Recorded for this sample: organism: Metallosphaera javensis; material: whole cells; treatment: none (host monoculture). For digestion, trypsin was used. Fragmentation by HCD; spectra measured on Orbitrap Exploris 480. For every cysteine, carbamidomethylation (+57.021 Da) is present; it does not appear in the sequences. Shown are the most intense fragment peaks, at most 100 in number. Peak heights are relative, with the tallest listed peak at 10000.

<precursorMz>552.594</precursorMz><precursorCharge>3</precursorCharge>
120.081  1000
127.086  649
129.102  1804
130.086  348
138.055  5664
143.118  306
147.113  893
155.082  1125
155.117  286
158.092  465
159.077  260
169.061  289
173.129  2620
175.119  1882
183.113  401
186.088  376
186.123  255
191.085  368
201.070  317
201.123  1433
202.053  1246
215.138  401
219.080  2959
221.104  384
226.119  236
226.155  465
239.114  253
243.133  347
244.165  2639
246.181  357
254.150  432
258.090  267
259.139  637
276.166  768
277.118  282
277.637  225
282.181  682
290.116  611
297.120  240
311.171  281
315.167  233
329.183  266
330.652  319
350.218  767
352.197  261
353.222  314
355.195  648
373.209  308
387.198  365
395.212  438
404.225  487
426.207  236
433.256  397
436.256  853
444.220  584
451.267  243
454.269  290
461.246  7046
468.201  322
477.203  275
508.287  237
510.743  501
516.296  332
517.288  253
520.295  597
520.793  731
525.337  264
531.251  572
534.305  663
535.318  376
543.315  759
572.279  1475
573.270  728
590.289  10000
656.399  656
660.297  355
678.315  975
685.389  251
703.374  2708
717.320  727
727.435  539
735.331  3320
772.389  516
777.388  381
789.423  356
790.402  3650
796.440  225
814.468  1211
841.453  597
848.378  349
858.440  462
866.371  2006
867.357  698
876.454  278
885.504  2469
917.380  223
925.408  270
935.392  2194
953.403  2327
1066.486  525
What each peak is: 175.12: y1 | 276.17: y2 | 404.23: y3 | 461.25: y4 | 590.29: y5 | 703.37: y6 | 790.40: y7 | 186.12: b2 | 315.17: b3 | 678.32: b6 | 735.33: b7 | 866.37: b8 | 953.40: b9 | 477.20: b9++ | 1066.49: b10 | 158.09: y1-NH3 | 259.14: y2-NH3 | 387.20: y3-NH3 | 572.28: y5-H2O | 772.39: y7-H2O | 444.22: b4-H2O | 573.27: b5-H2O | 660.30: b6-H2O | 330.65: b6-H2O++ | 717.32: b7-H2O | 935.39: b9-H2O | 468.20: b9-H2O++ | 925.41: a9 | 173.13: int SL-CO | 183.11: int SL-H2O | 186.09: int GQ | 201.12: int SL | 215.14: int LE-CO | 243.13: int LE | 277.12: int EF | 120.08: imm(F)
Sequence: KGEFESGMSLEGQTR
Probability: 0.99
Mods: none | Elemental formula: C68H110N20O26S | Monoisotopic mass: 1654.7621 Da | Intensity explained: 55% | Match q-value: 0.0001 | Precursor neutral mass: 1654.760 Da | Residues the ladder does not order: K1-G2, F4-S6
Probably co-isolated: AM[Oxidation]ASALGLEPK [z=2] - 147.11: y1 | 219.08: b2 | 244.17: y2 | 290.12: b3 | 373.21: y3 | 543.32: y5 | 656.40: y6 | 727.44: y7 | 814.47: y8 | 885.50: y9